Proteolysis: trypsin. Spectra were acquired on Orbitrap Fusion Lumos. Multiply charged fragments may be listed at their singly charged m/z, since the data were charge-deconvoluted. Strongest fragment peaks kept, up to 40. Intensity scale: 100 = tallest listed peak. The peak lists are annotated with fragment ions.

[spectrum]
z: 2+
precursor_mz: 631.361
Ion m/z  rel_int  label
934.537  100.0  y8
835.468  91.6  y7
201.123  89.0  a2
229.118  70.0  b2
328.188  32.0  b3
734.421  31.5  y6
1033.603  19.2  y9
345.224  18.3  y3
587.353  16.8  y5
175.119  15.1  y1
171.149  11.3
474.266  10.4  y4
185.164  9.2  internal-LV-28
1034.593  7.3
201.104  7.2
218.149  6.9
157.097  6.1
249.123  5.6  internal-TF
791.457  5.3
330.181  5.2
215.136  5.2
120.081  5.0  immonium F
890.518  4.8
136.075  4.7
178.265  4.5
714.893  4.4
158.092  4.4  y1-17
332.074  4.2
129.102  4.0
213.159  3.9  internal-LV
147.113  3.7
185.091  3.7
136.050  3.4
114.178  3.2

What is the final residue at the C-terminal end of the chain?
That is arginine (R).

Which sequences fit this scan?
#1 DLVVTFLEGLR [high]

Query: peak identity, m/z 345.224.
What appears at m/z 345.224 is y3, namely the last 3 residues (GLR), charge 1+.

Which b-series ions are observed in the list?
b2 and b3.

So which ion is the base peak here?
Assignment for m/z 934.537: y8, i.e. the last 8 residues (VTFLEGLR), charge 1+.